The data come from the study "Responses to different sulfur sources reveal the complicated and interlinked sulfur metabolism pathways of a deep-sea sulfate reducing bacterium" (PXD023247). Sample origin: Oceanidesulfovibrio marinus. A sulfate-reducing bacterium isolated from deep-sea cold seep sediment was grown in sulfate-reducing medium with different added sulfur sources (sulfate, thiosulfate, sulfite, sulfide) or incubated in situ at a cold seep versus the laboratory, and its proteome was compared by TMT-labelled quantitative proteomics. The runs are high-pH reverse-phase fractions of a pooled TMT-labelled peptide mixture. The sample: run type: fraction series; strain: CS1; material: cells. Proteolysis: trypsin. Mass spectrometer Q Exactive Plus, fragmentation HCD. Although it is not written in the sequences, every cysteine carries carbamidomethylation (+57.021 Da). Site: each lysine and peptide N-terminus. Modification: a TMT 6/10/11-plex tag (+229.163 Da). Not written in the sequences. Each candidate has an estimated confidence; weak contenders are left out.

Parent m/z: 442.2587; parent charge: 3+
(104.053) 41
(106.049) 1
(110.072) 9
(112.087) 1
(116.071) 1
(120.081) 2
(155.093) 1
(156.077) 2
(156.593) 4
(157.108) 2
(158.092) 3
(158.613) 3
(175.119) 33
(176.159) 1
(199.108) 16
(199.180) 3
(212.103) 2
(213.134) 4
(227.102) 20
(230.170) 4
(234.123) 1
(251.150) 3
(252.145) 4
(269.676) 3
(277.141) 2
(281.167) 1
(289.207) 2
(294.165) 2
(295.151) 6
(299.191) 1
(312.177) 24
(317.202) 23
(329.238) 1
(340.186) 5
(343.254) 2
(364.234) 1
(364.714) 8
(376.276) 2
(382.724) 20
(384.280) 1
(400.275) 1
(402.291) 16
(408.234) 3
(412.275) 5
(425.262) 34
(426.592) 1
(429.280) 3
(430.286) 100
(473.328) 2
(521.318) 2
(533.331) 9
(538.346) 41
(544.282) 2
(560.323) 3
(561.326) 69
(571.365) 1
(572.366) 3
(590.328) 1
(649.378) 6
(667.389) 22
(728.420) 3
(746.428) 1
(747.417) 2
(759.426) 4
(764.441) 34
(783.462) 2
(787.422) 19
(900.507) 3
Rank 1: SLMPELLHR, 99%
Mods: only the fixed ones; Calculated mass: 1323.7536 Da; Mass error: +0.5 ppm; Observed mass: 1323.754 Da; Stretches of unproven order: none
Peak labels:
104.053  imm M
110.072  imm H
112.087  imm R-17
156.593  y2(2+)
157.108  y1-18
158.092  y1-17
175.119  y1
199.108  internal-PE-28
213.134  y3(2+)
227.102  internal-PE
230.170  intact tag
251.150  internal-LH
269.676  y4(2+)
289.207  a1
294.165  y2-18
295.151  y2-17
312.177  y2
317.202  b1
340.186  internal-PEL
364.234  internal-LLH
382.724  y6(2+)
402.291  a2
408.234  y3-17
412.275  b2-18
425.262  y3
430.286  b2
521.318  y4-17
533.331  a3
538.346  y4
561.326  b3
590.328  internal-PELLH
649.378  y5-18
667.389  y5
746.428  y6-18
747.417  y6-17
759.426  a5
764.441  y6
787.422  b5
900.507  b6